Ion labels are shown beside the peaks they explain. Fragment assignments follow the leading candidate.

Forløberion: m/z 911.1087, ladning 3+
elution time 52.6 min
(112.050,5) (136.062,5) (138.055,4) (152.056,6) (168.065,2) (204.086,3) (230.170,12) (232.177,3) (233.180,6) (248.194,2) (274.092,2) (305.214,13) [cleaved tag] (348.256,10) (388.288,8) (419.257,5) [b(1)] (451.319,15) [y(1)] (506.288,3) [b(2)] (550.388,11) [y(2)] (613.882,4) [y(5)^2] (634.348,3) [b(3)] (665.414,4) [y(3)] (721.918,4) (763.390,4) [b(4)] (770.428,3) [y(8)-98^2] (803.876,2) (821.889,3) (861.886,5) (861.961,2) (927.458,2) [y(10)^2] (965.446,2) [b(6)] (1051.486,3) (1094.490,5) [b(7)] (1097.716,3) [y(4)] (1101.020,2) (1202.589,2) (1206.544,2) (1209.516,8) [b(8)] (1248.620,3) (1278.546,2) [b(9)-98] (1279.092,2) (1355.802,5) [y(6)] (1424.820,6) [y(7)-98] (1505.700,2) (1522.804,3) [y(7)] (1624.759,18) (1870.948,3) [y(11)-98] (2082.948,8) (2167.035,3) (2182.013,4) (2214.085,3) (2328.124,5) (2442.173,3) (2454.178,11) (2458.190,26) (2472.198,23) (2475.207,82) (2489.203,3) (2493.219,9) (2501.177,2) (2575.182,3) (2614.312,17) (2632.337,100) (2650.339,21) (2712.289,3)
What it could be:
* [+304.2071]-NSQEDSEDS[+79.9663]EEK[+304.2071]DVK[+304.2071]	almost certain
PTMs: a TMTpro tag on the N-terminus, phosphorylation on S9, a TMTpro tag on K12 and a TMTpro tag on K15; Chemical formula: C91[13C]21H183N22[15N]6O47P; Calculated mass: 2730.3055 Da; Matched intensity: 19%; Bonds covered: 14 of 14; Precursor neutral mass: 2730.304 Da

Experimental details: Biological source: Rattus norvegicus. Conditions of this sample: material: hippocampus; time: aged (70 weeks old at start); extract: phosphopeptide enrichment; tmt mix: ethanol gavage and water gavage rats; fraction: 11. The peptides result from digestion with trypsin. Mass spectrometer: Q Exactive HF.